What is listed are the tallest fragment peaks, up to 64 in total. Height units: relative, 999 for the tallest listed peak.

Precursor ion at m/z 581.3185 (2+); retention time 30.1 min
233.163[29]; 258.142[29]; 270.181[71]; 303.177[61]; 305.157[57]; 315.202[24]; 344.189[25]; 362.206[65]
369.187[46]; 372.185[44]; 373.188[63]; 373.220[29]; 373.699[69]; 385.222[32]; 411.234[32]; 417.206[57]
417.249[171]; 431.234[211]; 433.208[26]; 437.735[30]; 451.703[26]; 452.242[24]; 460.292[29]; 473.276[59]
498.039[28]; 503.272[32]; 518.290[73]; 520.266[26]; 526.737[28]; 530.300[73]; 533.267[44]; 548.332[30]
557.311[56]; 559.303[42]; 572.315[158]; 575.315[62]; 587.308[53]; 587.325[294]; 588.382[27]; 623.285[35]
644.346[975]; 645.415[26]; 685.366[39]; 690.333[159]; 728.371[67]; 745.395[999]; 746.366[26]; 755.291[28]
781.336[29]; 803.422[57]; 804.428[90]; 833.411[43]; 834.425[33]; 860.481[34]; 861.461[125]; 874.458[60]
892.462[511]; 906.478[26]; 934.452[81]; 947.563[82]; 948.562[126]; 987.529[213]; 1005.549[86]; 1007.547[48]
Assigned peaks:
y8	745.40
y7	644.35
y9	892.46
y6	587.33
b11	987.53
y4	431.23
b4	417.25
parent-H2O 2+	572.32
y10	1005.55
b5	518.29
y5	530.30
b3	270.18
y8-NH3	728.37
internal LFT	362.21
b6	575.32
y3	303.18
y9-H2O	874.46
b6-H2O	557.31
y10 2+	503.27
y9-H2O 2+	437.74
Putative peptide: GVLFTGGVQAGR
Estimated confidence: 99%
Mods: none
Chemical formula: C51H84N16O15
Theoretical neutral mass: 1160.6302 Da
Share of listed intensity explained: 67%
Bond coverage: 9 of 11
From protein: N-succinylglutamate 5-semialdehyde dehydrogenase 1 (astD1, Q9AAL5)
Neutral mass: 1160.622 Da
Order taken from the database: G1-V2, A10-G11

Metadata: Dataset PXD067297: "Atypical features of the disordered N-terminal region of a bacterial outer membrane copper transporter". Species sampled: Caulobacter vibrioides NA1000. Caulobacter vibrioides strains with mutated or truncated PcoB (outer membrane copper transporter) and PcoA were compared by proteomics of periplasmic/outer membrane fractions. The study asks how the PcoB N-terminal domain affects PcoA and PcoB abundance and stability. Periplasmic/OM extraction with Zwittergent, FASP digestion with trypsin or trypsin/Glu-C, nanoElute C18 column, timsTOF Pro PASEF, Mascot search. Sample details: strain: NA1000; medium: PYE. Proteolytic enzyme: trypsin. Analysis was carried out on timsTOF Pro.